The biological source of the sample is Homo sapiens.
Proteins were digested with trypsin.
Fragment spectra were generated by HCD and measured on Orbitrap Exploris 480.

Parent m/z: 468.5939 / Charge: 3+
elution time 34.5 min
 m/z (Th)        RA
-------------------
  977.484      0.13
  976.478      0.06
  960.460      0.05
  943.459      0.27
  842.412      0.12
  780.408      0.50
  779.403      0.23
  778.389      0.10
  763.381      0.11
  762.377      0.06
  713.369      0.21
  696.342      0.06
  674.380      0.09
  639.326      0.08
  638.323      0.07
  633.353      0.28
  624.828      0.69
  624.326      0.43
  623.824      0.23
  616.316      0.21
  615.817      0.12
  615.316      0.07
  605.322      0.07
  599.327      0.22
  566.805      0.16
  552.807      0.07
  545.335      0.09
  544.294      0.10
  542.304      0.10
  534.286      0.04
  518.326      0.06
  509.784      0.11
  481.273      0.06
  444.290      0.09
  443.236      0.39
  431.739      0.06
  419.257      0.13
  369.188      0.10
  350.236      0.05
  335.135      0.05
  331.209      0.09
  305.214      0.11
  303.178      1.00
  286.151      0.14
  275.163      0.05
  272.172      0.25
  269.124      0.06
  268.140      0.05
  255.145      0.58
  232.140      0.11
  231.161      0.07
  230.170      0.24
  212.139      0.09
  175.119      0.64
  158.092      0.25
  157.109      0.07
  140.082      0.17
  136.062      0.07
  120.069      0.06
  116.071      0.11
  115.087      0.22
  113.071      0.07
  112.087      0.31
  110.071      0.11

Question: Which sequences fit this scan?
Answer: (+304.21)-RTENGVGNPR
Assignment confidence: 99%

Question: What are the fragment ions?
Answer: {"112.087": "imm. R-NH3", "157.109": "y1-H2O", "158.092": "y1-NH3", "175.119": "y1", "231.161": "b1²⁺", "255.145": "y2-NH3", "269.124": "internal GNP", "272.172": "y2", "305.214": "intact tag", "369.188": "y3-NH3", "431.739": "b5²⁺", "443.236": "y4", "481.273": "b6²⁺", "509.784": "b7²⁺", "542.304": "y5", "545.335": "b2-NH3", "566.805": "b8²⁺", "599.327": "y6", "674.380": "b3-NH3", "696.342": "y7-NH3", "713.369": "y7", "842.412": "y8", "943.459": "y9"}